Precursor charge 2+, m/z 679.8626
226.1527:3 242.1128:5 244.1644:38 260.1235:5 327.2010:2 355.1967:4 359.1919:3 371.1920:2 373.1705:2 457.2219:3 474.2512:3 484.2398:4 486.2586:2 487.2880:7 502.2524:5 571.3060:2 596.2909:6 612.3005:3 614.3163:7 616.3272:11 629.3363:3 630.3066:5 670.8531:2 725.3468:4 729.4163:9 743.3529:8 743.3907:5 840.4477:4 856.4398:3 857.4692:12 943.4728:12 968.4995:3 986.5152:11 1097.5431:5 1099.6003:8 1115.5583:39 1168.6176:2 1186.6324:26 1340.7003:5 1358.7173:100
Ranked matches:
1) TASLEQIEKDPK [99%]
Mods: none; Elemental formula: C58H99N15O22; Precursor error: +1.3 ppm; Share of listed intensity explained: 86%; Source protein: Cbb3-type cytochrome c oxidase subunit (ccoP, A0A0H3C806); Order not fixed by the main ion series: P11-K12
Peak identities: 244.1644 y2 | 359.1919 y3 | 487.2880 y4 | 616.3272 y5 | 729.4163 y6 | 857.4692 y7 | 986.5152 y8 | 1099.6003 y9 | 1186.6324 y10 | 629.3363 y11^2 | 260.1235 b3 | 502.2524 b5 | 630.3066 b6 | 743.3907 b7 | 1115.5583 b10 | 226.1527 y2-H2O | 840.4477 y7-NH3 | 968.4995 y8-H2O | 1168.6176 y10-H2O | 242.1128 b3-H2O | 355.1967 b4-H2O | 484.2398 b5-H2O | 612.3005 b6-H2O | 1097.5431 b10-H2O | 474.2512 a5 | 670.8531 prec-H2O^2 | 1358.7173 prec | 371.1920 internal LEQ | 373.1705 internal EKD | 486.2586 internal IEKD

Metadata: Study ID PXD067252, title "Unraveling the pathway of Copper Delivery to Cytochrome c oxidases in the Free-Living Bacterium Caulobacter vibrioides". Organism: Caulobacter vibrioides NA1000. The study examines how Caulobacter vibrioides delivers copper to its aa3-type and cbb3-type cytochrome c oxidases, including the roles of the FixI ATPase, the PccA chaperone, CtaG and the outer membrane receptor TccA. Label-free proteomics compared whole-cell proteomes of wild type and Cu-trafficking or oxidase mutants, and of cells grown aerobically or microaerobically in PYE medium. The sample: strain: NA1000; material: whole cells. Proteolysis was carried out with trypsin. MS/MS acquired on timsTOF Pro.